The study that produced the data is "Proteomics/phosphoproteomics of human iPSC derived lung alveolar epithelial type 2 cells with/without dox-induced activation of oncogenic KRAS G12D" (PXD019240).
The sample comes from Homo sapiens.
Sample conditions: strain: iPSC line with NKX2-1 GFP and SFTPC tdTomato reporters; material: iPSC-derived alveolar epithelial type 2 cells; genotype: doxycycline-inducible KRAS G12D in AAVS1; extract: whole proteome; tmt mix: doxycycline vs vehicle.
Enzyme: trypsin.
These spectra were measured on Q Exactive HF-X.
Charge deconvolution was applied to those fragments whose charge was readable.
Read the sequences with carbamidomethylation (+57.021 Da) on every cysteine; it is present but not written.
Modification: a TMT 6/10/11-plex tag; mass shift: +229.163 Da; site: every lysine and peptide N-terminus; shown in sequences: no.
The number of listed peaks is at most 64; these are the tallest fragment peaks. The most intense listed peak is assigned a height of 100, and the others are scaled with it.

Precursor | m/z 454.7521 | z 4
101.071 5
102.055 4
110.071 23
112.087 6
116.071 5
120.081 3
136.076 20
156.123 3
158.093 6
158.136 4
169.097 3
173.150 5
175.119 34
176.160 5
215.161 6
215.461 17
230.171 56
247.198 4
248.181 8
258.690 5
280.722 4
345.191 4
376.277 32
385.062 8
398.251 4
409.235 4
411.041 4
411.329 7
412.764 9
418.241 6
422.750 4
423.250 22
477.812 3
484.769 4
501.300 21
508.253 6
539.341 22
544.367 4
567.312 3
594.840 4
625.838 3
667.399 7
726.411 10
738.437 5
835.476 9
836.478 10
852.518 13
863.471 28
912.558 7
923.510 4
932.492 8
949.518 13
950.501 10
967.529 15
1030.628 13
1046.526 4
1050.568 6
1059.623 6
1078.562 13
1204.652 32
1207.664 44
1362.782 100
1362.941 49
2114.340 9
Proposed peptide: RDPAGHSQAGAYK
Certainty: very high, 99%
Modified residues: only the fixed ones; Molecular formula: C73[13C]8H128N22[15N]2O23; Calculated mass: 1814.9793 Da; Precursor mass error: -0.0 ppm; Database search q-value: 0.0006; Precursor neutral mass: 1814.979 Da; Order not fixed by the main ion series: R1-D2, P3-G5, G10-A11
What each peak is:
230.171 cleaved tag
376.277 y1
863.471 b6
110.071 Imm-H
539.341 y2
501.300 b2
136.076 Imm-Y
1078.562 b8
726.411 b5
950.501 b7
835.476 a6
932.492 b7-H2O
667.399 y4
112.087 Imm-R-NH3
1050.568 a8
738.437 y5
101.071 Imm-Q